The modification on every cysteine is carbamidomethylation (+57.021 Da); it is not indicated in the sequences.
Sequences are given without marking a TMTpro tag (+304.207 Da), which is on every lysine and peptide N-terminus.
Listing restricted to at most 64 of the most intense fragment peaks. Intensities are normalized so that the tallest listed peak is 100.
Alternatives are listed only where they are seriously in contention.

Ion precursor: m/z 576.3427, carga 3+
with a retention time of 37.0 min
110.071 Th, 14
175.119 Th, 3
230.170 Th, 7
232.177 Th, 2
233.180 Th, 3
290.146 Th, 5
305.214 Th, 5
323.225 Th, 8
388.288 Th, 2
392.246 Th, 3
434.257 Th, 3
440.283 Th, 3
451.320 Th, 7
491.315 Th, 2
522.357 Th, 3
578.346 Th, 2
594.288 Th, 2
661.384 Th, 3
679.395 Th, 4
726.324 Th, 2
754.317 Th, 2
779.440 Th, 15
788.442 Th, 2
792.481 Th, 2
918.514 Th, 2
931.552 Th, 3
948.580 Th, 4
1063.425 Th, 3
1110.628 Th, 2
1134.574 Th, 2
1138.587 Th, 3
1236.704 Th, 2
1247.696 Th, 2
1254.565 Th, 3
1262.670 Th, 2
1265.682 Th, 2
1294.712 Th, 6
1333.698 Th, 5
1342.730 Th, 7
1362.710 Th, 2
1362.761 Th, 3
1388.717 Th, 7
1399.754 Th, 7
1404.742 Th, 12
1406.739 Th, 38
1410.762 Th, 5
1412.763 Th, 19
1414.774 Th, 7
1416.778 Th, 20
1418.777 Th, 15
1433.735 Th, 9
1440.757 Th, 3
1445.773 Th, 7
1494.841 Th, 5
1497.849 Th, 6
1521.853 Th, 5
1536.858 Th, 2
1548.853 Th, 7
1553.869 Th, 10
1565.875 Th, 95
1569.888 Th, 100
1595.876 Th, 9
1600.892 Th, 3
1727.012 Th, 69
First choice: SVSTLRPCAK
Confidence in the match: strong, 90%
PTMs: only the fixed ones | Elemental formula: C62[13C]14H133N17[15N]4O21S | Monoisotopic mass: 1726.0057 Da | Cleavages seen: 8 of 9 | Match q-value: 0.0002
Explained peaks: 451.320 is y1, 522.357 is y2, 779.440 is y4, 1236.704 is y8, 392.246 is b1, 491.315 is b2, 578.346 is b3, 679.395 is b4, 792.481 is b5, 948.580 is b6, 918.514 is y5-NH3, 661.384 is b4-H2O, 931.552 is b6-NH3, 1727.012 is precursor, 305.214 is intact tag

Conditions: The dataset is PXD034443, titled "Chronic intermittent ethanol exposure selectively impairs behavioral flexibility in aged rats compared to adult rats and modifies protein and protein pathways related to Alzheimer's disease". Species of origin: Rattus norvegicus. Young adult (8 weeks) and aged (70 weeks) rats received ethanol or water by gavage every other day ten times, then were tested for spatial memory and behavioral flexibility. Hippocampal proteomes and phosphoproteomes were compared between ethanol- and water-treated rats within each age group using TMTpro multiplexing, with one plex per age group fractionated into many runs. Protein digestion was performed with trypsin. The mass spectrometer was Q Exactive HF.